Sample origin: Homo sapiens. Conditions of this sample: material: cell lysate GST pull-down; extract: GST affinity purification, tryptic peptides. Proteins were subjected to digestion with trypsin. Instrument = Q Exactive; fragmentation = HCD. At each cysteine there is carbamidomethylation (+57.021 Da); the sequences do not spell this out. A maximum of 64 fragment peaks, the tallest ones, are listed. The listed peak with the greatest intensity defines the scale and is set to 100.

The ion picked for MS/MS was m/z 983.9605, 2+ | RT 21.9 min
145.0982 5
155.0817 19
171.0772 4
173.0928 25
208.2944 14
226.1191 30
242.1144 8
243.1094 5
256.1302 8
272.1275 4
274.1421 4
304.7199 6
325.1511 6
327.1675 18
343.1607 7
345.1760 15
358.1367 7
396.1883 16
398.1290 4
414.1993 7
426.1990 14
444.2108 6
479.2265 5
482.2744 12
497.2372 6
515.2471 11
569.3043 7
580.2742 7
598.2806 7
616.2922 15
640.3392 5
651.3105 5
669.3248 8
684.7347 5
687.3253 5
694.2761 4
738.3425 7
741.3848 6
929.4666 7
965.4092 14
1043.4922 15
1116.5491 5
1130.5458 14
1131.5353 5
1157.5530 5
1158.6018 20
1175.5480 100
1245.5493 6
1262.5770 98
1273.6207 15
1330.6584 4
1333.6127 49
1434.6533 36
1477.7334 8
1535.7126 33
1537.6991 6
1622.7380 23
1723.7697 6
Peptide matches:
  ATATSTTASPLRDGFGGQDGG: 0.99
Elemental formula: C80H127N25O33 | Monoisotopic mass: 1965.9028 Da | Error: +1.8 ppm | Cleavages seen: 13 of 20 | Specificity: one end was not made by the enzyme
Annotation:
145.0982: a2
155.0817: b2-H2O
173.0928: b2
226.1191: b3-H2O
243.1094: internal-GGQ
256.1302: internal-ASP
274.1421: internal-TAT
327.1675: b4-H2O
345.1760: b4
358.1367: y4-H2O
414.1993: b5-H2O
482.2744: internal-PLRD
515.2471: b6-H2O
616.2922: b7-H2O
687.3253: b8-H2O
694.2761: y8
965.4092: y10
1157.5530: y12-H2O
1158.6018: b12
1175.5480: y12
1245.5493: y13-NH3
1262.5770: y13
1273.6207: b13
1330.6584: b14
1333.6127: y14
1434.6533: y15
1477.7334: b15
1535.7126: y16
1622.7380: y17
1723.7697: y18